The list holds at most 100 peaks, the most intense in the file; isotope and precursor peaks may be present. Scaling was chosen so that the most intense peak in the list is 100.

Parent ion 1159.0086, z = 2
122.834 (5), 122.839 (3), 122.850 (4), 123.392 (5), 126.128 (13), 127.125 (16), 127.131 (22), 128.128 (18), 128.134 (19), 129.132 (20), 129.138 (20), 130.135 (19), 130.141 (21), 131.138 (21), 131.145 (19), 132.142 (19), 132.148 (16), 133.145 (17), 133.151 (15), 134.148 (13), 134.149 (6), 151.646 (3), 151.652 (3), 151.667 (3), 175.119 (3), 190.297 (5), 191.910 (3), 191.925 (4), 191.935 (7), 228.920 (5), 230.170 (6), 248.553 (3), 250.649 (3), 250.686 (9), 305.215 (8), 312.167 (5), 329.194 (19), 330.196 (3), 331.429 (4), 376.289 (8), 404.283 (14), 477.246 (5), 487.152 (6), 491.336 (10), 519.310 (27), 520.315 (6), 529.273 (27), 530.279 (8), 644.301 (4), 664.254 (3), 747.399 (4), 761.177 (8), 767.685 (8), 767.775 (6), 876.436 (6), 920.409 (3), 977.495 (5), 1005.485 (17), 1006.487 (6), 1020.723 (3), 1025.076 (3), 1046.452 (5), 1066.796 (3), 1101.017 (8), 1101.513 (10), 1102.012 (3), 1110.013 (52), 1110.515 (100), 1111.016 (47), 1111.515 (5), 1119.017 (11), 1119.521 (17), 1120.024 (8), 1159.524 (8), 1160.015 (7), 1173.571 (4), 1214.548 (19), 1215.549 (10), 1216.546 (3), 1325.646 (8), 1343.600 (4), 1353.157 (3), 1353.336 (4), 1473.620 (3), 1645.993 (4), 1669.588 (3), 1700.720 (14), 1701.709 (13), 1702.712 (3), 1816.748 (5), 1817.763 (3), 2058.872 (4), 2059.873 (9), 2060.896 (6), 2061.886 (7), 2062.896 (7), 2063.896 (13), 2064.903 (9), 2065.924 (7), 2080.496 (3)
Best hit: [+304.2071]-VDGGGGEEPAGS[+79.9663]FEDAEGPR, probability 99%
Calculated monoisotopic mass: 2315.9868 Da
Intensity explained: 71%
From protein: Potassium/sodium hyperpolarization-activated cyclic nucleotide-gated channel 1 (Hcn1, O88704)
Position in protein: 58-77
Species: Mus musculus
Neutral mass: 2316.003 Da
Annotation:
- 126.128: reporter ion
- 127.125: reporter ion
- 127.131: reporter ion
- 128.128: reporter ion
- 128.134: reporter ion
- 129.132: reporter ion
- 129.138: reporter ion
- 130.135: reporter ion
- 130.141: reporter ion
- 131.138: reporter ion
- 131.145: reporter ion
- 132.142: reporter ion
- 132.148: reporter ion
- 133.145: reporter ion
- 133.151: reporter ion
- 134.148: reporter ion
- 134.149: reporter ion
- 175.119: y1
- 305.215: intact tag
- 312.167: y3-NH3
- 329.194: y3
- 330.196: y3 isotope
- 376.289: a1
- 404.283: b1
- 519.310: b2
- 520.315: b2 isotope
- 529.273: y5
- 530.279: y5 isotope
- 644.301: y6
- 747.399: b6
- 876.436: b7
- 920.409: y8
- 1005.485: b8
- 1006.487: b8 isotope
- 1046.452: y10-H3PO4
- 1110.013: precursor-H3PO4++
- 1110.515: precursor-H3PO4++ isotope
- 1111.016: precursor-H3PO4++ 2nd isotope
- 1111.515: precursor-H3PO4++ 3rd isotope
- 1173.571: b10
- 1214.548: y12-H3PO4
- 1215.549: y12-H3PO4 isotope
- 1216.546: y12-H3PO4 2nd isotope
- 1343.600: y13-H3PO4
- 1700.720: y18-H3PO4
- 1701.709: y18-H3PO4 isotope
- 1702.712: y18-H3PO4 2nd isotope

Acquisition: The specimen is from Mus musculus. Sample conditions: material: whole brain; time: postnatal day 21; extract: phosphopeptide immunoaffinity enrichment. The proteins were cleaved with trypsin. Peptides were fragmented with HCD and the spectra were recorded on Orbitrap Fusion.